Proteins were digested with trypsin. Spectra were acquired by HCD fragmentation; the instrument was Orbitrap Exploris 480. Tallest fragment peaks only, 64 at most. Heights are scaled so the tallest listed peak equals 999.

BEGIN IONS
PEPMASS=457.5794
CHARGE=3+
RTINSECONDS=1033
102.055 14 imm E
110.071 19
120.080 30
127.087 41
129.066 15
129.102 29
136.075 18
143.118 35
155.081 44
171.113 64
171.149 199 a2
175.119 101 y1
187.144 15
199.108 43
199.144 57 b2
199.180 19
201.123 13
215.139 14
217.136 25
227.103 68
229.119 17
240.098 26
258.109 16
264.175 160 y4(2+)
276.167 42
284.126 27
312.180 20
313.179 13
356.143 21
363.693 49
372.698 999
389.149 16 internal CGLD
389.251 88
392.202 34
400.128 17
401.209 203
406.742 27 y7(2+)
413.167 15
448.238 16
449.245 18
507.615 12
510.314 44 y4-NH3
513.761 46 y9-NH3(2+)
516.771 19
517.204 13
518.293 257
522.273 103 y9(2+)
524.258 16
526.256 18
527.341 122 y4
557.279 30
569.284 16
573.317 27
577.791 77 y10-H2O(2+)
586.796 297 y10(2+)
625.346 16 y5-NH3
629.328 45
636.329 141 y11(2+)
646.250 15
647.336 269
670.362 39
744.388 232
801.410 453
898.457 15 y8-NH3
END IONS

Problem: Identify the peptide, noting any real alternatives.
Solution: VVEQCGLDPVRR, near certain, 99%
Apparently also in the isolation window: LGPEEITR [z=2] - 171.113 -> b2, 276.167 -> y2, 389.251 -> y3, 518.293 -> y4, 647.336 -> y5, 744.388 -> y6, 801.410 -> y7